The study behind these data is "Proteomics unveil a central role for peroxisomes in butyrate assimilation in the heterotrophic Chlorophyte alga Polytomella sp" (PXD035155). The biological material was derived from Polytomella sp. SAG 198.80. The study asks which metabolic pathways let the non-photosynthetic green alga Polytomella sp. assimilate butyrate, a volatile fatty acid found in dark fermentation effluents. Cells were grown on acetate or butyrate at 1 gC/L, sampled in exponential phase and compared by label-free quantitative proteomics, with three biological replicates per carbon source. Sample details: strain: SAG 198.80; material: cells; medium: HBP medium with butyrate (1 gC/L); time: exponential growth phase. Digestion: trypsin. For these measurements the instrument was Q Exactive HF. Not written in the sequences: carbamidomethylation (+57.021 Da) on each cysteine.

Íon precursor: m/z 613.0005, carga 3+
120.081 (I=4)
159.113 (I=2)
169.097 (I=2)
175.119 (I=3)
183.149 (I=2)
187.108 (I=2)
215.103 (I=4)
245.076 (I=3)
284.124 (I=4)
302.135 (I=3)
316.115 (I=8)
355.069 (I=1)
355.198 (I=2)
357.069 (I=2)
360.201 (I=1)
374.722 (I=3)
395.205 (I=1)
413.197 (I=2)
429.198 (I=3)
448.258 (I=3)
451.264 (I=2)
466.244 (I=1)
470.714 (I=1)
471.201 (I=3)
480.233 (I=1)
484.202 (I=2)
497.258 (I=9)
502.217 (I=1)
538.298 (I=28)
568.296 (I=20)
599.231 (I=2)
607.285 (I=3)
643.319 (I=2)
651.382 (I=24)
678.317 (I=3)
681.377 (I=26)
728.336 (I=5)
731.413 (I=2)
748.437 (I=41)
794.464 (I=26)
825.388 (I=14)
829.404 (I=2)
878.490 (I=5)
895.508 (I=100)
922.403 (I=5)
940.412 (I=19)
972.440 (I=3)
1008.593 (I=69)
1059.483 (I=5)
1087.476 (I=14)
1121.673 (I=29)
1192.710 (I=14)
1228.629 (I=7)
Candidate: VDSVDEALLTLLAHNAR (almost certain, 99%)
Modified residues: none; Theoretical neutral mass: 1835.9741 Da; Matched intensity: 61%; Bonds covered: 12 of 16; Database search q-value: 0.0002; From protein: Ubiquitin-like 1-activating enzyme E1A (PPAR00522_LOCUS17357, A0A7S0VEH5); Residues: 373-389; Neutral mass: 1835.980 Da; Order not shown by the fragments: V1-D2, V4-E6, N15-A16
Peaks accounted for: 175.119 y1; 187.108 a2; 215.103 b2; 245.076 int. DE; 284.124 b3-H2O; 302.135 b3; 316.115 int. DEA; 360.201 y3; 429.198 int. DEAL; 448.258 y8++; 480.233 y4-NH3; 497.258 y4; 568.296 y5; 681.377 y6; 794.464 y7; 829.404 b8; 878.490 y8-NH3; 895.508 y8; 1008.593 y9; 1121.673 y10; 1192.710 y11